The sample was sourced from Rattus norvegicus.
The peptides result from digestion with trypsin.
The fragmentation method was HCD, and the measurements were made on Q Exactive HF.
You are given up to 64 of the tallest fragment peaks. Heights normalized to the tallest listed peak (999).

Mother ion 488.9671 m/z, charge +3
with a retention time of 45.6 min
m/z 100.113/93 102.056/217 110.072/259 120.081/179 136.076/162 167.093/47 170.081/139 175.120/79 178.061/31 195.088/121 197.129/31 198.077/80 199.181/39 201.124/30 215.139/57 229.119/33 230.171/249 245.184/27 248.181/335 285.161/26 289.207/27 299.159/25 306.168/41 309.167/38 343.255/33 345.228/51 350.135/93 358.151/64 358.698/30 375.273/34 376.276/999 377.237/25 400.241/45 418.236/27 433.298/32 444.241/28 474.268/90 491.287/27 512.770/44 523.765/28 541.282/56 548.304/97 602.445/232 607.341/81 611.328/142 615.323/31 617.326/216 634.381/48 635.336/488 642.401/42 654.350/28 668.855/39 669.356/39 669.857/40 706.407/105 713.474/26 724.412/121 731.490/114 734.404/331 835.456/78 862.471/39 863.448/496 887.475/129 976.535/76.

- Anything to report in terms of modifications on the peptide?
  Yes. To be listed: a TMT 6/10/11-plex tag on the N-terminus and a TMT 6/10/11-plex tag on K10.

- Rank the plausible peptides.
  1. [+229.1629]-FGGGSVELLK[+229.1629] 0.99

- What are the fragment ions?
  376.276 = y1+, 245.184 = y2++, 602.445 = y3+, 731.490 = y4+, 377.237 = b1+, 491.287 = b3+, 548.304 = b4+, 635.336 = b5+, 734.404 = b6+, 863.448 = b7+, 976.535 = b8+, 713.474 = y4-H2O+, 617.326 = b5-H2O+, 607.341 = a5+, 706.407 = a6+, 835.456 = a7+, 201.124 = VE-CO internal, 229.119 = VE internal, 102.056 = imm. E, 120.081 = imm. F, 230.171 = cleaved tag

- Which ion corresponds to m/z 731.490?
  That peak, m/z 731.490, is y4+: the last 4 residues (ELLK), charge 1+.

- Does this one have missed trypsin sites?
  It has none.

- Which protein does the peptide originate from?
  Trifunctional enzyme subunit alpha, mitochondrial (Hadha, Q64428), residues 611 to 620.

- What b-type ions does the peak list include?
  b1, b3, b4, b5, b6, b7 and b8.